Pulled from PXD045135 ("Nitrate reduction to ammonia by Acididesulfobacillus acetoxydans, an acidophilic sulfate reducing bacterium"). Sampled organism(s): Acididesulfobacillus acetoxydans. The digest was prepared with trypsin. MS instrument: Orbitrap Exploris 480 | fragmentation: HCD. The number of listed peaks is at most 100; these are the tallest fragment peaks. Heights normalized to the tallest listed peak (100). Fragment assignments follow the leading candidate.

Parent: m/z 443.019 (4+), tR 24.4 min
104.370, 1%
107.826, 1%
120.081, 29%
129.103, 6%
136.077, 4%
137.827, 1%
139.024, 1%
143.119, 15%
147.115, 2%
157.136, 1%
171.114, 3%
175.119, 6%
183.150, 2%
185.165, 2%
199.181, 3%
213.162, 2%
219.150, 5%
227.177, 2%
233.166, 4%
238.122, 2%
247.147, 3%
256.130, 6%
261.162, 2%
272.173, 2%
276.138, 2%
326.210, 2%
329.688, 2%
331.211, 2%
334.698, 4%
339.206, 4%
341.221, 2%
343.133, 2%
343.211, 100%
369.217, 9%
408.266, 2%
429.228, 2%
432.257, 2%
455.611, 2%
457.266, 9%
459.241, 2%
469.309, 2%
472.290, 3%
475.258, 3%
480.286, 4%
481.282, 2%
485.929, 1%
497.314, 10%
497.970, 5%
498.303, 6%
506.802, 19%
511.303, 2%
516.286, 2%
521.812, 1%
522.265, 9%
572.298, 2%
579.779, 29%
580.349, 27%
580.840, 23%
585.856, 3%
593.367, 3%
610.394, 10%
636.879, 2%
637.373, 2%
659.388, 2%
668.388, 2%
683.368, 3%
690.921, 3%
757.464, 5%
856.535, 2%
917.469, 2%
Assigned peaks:
* 175.119 = y1
* 432.257 = y3
* 343.211 = y5 2+
* 457.266 = y7 2+
* 506.802 = y8 2+
* 636.879 = y10 2+
* 497.314 = b5
* 610.394 = b6
* 757.464 = b7
* 856.535 = b8
* 668.388 = y5-NH3
* 334.698 = y5-NH3 2+
* 408.266 = b4-H2O
* 480.286 = b5-NH3
* 593.367 = b6-NH3
* 185.165 = internal VI-CO
* 213.162 = internal VI
* 219.150 = internal FV-CO
* 233.166 = internal LF-CO
* 238.122 = internal PSA-H2O
* 247.147 = internal FV
* 256.130 = internal PSA
* 261.162 = internal LF
* 369.217 = internal LPSA
* 475.258 = internal FVID
* 511.303 = internal PRKE
* 516.286 = internal PSALF
* 120.081 = F immonium
Peptide call: KLPSALFVIDPRKER
Confidence: 99%
Runners-up: none
Elemental formula: C81H137N23O21; Calculated monoisotopic mass: 1768.0359 Da; Explained intensity: 56%; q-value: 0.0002; Protein match: Small ribosomal subunit protein uS2 (rpsB, A0A8S0Y3Y4); Position in protein: 156-170; Taxon: Acididesulfobacillus acetoxydans; Observed mass: 1768.047 Da; Residues whose order the peaks leave open: K1-A5, I9-D10, P11-R12, K13-E14